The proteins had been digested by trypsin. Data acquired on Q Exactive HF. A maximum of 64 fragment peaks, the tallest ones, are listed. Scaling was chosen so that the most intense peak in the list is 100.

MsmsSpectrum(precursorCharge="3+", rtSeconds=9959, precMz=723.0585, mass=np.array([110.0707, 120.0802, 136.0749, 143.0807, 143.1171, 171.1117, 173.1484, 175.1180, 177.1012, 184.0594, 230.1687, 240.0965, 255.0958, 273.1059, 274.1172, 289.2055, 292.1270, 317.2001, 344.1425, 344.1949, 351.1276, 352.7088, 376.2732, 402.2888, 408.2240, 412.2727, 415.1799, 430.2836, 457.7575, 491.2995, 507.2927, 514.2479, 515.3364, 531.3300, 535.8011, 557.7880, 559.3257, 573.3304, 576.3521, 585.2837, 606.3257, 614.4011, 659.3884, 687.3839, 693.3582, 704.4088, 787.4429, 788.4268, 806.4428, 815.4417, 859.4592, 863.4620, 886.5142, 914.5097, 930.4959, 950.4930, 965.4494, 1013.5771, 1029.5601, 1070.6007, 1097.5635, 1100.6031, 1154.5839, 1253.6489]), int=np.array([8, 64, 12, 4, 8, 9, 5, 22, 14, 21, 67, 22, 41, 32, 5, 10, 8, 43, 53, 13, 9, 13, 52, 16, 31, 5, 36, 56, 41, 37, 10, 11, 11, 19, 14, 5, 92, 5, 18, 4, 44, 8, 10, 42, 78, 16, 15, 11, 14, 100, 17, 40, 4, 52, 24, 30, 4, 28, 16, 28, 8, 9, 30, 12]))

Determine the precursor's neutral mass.
Subtract 1.00728 from the m/z and multiply the result by 3: 2166.154 Da.

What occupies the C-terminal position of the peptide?
That is lysine (K).

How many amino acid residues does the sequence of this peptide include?
Number of residues: 16.

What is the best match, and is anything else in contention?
{"[TMT6plex]-SIEQQVVGFSGLSDDK[TMT6plex]": "99%"}

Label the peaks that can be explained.
  120.0802 imm F
  143.1171 int GL-CO
  171.1117 int GL
  230.1687 tag ion
  274.1172 int GFS-H2O
  289.2055 a1
  292.1270 int GFS
  317.2001 b1
  376.2732 y1
  402.2888 a2
  412.2727 b2-H2O
  430.2836 b2
  491.2995 y2
  531.3300 a3
  559.3257 b3
  606.3257 y3
  659.3884 a4
  687.3839 b4
  693.3582 y4
  787.4429 a5
  788.4268 y5-H2O
  806.4428 y5
  815.4417 b5
  863.4620 y6
  886.5142 a6
  914.5097 b6
  950.4930 y7
  1013.5771 b7
  1070.6007 b8
  1097.5635 y8
  1154.5839 y9
  1253.6489 y10

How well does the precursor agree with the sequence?
The calculated m/z is 723.0597, so the error is -1.7 ppm.

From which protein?
BAG family molecular chaperone regulator 5 (Bag5, Q5QJC9, Rattus norvegicus), residues 22 to 37.